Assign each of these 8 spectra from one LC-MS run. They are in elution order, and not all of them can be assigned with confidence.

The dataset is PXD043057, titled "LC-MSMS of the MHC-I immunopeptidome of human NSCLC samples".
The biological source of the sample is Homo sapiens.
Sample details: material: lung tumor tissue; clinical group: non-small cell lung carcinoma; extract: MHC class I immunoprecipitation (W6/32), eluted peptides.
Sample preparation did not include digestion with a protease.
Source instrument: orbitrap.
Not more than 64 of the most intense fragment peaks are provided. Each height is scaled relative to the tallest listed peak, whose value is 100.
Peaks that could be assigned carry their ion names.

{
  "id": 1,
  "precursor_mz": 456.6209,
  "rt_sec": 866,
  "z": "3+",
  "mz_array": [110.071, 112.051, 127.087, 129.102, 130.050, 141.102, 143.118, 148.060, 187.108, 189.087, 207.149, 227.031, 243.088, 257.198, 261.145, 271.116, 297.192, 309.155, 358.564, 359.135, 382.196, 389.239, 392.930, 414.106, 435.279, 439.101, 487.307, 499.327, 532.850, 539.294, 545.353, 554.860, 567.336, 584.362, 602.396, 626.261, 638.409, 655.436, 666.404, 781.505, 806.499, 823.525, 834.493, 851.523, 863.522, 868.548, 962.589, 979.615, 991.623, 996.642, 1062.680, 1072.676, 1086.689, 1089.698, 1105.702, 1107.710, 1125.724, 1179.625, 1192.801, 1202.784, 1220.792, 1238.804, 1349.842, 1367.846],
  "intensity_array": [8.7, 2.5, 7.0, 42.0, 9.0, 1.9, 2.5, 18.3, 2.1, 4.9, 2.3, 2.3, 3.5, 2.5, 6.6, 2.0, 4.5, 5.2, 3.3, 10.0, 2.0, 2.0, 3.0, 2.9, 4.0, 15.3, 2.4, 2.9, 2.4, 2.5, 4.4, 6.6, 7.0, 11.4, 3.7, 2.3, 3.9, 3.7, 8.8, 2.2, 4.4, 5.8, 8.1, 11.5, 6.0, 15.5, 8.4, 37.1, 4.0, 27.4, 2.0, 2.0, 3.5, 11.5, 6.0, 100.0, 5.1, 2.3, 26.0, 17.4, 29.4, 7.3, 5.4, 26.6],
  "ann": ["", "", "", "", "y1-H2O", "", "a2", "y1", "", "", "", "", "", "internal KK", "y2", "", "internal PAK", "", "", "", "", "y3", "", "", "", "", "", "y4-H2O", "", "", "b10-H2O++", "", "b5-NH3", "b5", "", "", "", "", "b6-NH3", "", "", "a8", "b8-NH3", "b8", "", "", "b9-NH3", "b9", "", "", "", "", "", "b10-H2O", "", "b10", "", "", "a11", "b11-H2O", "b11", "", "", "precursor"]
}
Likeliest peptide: VARTRVPAKKLE
Conf.: probable, 90%
Close rivals: none found
Calculated monoisotopic mass: 1366.8409 Da | Bond coverage: 5 of 11 | Protein's organism: Homo sapiens

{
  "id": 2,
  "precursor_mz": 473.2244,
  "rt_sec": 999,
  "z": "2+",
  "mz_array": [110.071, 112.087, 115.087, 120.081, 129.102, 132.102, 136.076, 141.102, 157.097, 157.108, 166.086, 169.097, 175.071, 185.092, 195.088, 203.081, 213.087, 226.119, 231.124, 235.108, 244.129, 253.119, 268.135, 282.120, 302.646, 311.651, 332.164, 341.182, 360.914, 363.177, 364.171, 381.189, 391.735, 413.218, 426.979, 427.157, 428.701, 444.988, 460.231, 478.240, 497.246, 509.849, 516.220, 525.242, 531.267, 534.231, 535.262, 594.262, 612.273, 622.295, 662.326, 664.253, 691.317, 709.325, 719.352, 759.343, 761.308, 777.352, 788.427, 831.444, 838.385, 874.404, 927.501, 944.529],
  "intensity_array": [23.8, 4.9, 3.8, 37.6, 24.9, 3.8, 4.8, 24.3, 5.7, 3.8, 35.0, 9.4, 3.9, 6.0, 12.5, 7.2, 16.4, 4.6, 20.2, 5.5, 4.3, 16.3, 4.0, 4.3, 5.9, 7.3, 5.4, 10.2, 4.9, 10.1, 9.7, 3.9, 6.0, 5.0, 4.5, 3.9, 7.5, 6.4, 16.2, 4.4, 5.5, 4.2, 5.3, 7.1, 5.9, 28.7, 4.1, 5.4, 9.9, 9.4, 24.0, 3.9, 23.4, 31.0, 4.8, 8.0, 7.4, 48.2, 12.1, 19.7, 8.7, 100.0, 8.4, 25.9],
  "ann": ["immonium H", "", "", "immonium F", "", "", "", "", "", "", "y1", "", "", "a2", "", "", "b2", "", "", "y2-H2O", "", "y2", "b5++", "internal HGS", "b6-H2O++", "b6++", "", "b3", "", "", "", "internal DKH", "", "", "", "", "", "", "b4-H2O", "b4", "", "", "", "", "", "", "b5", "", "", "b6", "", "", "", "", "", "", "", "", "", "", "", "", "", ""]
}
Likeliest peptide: PDKHGSASF
Conf.: confident, 98%
Close rivals: none found
Calculated monoisotopic mass: 944.4352 Da | Bond coverage: 7 of 8 | Protein's organism: Homo sapiens

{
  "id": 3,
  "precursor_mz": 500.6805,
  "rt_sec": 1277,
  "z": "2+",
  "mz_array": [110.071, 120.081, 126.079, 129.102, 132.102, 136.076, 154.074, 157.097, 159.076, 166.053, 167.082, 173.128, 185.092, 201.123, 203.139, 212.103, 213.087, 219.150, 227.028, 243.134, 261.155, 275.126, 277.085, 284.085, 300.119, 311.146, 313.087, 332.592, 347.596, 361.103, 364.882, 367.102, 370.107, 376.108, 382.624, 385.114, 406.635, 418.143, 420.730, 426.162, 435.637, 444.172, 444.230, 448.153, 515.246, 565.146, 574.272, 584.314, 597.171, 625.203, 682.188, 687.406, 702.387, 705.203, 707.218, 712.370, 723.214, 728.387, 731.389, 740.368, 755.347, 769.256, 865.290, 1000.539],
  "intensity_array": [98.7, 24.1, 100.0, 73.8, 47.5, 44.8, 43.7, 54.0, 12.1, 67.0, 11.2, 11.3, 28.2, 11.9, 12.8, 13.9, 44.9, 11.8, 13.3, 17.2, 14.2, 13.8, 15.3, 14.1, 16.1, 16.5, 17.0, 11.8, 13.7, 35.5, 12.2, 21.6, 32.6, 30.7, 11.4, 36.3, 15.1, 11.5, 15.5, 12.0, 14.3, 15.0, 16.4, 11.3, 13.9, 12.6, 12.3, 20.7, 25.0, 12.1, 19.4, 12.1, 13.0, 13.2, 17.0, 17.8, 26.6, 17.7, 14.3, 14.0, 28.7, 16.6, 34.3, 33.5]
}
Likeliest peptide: unassigned

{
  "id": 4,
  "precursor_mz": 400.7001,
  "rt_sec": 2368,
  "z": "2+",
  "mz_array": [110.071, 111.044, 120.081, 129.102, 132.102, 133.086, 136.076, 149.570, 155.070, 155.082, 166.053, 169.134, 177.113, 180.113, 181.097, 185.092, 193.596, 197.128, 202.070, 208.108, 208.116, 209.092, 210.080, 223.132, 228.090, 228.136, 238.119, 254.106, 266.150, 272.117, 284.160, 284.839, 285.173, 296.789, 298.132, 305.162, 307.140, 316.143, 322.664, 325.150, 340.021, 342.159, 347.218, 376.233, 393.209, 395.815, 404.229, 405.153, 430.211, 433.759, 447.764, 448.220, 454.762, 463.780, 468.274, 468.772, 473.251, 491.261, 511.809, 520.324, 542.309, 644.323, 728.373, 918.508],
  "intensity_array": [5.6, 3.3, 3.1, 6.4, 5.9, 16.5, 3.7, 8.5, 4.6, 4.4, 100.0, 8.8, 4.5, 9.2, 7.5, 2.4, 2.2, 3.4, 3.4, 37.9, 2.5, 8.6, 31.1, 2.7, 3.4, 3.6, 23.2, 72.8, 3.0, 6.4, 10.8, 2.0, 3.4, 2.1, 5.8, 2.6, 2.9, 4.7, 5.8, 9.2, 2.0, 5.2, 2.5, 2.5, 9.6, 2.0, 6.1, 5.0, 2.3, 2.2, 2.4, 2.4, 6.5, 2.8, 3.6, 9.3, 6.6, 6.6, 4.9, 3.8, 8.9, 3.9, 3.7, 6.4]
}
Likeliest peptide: no confident match

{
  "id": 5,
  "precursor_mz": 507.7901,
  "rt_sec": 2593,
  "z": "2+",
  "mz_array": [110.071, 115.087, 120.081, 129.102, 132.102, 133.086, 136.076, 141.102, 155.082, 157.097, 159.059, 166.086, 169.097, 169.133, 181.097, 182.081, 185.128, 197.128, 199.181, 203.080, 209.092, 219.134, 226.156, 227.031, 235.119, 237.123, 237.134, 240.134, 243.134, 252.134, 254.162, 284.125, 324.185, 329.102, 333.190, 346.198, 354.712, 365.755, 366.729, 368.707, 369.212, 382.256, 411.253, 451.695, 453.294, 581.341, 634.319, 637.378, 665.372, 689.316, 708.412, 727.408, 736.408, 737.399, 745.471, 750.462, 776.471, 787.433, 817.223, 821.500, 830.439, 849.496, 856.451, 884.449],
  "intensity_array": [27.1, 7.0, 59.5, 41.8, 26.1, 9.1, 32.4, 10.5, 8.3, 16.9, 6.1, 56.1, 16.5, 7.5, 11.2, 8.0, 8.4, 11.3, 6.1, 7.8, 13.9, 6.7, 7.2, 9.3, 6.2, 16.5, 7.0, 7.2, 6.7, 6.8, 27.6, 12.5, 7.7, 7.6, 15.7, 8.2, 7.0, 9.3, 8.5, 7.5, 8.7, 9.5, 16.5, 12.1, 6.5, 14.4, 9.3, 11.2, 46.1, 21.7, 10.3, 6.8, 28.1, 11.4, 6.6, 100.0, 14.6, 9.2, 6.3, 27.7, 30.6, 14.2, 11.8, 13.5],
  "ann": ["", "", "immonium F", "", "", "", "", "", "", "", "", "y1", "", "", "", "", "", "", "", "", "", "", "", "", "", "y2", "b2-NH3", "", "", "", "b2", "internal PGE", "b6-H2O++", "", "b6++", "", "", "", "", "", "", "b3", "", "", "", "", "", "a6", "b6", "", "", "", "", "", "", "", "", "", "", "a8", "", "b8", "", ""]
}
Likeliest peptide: RPKPGELAF
Conf.: likely, 80%
Close rivals: none found

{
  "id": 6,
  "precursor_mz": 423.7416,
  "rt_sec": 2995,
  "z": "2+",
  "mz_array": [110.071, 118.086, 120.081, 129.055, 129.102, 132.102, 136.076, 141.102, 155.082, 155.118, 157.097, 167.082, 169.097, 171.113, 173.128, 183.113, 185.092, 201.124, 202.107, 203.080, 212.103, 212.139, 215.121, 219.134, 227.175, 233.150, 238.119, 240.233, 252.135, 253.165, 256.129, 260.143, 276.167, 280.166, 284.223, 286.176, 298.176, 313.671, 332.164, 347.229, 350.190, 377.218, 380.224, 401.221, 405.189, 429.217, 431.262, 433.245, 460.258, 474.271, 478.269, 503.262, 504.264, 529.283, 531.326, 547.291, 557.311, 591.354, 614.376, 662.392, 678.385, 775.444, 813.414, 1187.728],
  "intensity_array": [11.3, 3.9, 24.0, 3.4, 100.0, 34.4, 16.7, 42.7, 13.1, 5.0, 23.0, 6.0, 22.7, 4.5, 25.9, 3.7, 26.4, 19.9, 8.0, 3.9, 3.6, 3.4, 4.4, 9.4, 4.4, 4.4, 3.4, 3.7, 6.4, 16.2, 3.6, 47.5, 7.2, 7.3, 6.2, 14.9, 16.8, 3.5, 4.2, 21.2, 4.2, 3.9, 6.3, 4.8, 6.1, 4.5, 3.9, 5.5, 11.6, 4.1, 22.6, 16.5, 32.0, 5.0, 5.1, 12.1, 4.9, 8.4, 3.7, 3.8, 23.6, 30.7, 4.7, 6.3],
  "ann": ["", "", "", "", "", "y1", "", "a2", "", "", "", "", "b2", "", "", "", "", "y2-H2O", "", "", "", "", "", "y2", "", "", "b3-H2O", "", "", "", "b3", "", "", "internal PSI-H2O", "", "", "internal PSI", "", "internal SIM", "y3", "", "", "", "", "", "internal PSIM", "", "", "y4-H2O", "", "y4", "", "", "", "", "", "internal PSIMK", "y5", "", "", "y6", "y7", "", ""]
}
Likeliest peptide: APSIMKSL
Conf.: confident, 99%
Close rivals: none found
Calculated monoisotopic mass: 845.4681 Da | Bond coverage: 7 of 7 | Protein's organism: Homo sapiens

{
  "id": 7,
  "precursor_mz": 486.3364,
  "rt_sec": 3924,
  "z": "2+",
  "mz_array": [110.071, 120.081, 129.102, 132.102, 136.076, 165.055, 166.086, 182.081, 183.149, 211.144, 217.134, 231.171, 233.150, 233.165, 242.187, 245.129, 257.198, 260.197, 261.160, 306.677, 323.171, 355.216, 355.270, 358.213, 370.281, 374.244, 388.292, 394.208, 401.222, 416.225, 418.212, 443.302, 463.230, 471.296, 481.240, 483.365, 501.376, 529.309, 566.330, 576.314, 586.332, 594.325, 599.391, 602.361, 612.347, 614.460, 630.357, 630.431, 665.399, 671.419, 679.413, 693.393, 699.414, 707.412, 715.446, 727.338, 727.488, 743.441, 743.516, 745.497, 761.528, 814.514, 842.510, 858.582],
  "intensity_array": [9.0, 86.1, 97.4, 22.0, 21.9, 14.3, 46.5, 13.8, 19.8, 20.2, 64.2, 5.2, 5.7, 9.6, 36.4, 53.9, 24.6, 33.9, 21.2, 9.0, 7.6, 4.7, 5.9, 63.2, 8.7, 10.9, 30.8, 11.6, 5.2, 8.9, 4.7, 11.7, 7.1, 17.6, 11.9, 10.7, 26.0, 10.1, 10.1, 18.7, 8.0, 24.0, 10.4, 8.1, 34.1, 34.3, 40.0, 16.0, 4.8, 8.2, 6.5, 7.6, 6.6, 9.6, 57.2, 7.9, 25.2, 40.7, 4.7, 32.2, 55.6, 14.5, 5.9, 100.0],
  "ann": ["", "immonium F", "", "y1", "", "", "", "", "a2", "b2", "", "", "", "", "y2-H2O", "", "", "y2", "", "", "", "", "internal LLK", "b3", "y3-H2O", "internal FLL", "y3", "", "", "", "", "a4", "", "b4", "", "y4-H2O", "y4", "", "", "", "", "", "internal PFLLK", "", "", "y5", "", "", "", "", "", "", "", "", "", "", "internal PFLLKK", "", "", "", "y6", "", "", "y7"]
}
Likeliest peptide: IPFLLKKL
Conf.: confident, 99%
Close rivals: none found
Calculated monoisotopic mass: 970.6579 Da | Bond coverage: 7 of 7 | Protein's organism: Homo sapiens

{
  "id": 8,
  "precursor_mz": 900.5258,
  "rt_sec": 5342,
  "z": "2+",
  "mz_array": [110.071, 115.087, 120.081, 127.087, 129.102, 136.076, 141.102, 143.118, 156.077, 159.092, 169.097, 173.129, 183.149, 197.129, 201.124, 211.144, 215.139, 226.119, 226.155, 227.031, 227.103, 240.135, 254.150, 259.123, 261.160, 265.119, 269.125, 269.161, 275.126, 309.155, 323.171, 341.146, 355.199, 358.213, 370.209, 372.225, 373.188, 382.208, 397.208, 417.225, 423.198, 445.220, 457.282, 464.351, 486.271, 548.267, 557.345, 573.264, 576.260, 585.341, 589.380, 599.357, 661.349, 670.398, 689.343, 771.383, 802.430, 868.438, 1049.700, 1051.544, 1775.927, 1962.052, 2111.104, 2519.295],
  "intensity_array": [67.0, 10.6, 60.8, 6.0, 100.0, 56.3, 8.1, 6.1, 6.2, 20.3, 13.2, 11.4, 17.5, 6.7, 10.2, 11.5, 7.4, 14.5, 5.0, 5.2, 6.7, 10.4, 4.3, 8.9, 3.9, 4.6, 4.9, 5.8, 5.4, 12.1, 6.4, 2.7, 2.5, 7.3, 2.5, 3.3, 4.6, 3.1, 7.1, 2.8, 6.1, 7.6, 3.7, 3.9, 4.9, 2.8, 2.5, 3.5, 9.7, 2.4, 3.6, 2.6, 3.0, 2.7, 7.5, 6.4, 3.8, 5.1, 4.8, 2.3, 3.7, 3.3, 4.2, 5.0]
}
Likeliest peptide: unidentified